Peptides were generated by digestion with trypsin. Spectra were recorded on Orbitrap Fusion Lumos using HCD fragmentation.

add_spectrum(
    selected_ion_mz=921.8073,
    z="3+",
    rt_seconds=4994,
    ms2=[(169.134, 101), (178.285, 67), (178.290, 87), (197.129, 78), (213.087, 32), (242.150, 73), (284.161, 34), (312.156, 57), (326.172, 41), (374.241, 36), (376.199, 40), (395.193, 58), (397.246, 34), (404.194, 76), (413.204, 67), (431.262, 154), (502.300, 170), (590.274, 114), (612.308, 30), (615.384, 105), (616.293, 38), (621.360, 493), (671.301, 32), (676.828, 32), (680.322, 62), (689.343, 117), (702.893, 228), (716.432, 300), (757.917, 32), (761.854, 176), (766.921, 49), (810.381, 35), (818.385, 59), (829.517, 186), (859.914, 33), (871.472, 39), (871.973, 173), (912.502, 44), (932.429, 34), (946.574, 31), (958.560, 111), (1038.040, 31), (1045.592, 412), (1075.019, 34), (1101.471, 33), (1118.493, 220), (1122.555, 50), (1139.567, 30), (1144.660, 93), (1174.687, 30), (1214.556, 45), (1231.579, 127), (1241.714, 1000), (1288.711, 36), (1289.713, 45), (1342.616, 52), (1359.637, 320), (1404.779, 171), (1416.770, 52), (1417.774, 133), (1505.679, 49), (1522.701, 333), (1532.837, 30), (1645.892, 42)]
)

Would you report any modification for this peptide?
Modifications to report: none.

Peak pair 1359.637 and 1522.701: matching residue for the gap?
Spacing 163.064 -> tyrosine (Y), residue mass 163.063.

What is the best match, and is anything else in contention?
GAAGFWVENGEIQYPVSEITIAGNLK (0.99)

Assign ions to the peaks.
int. PV-CO 169.134
int. PV 197.129
int. IQ 242.150
int. PVS 284.161
y3 374.241
a5 376.199
b5 404.194
int. PVSE 413.204
y4 431.262
y5 502.300
b6 590.274
y6 615.384
y12 2+ 621.360
b7 689.343
y13 2+ 702.893
y7 716.432
y14-H2O 2+ 757.917
y14 2+ 766.921
b8 818.385
y8 829.517
b9 932.429
y9 958.560
y19 2+ 1038.040
y10 1045.592
b11-NH3 1101.471
b11 1118.493
y11 1144.660
b12-NH3 1214.556
b12 1231.579
y12 1241.714
b13-NH3 1342.616
b13 1359.637
y13 1404.779
b14-NH3 1505.679
b14 1522.701
y14 1532.837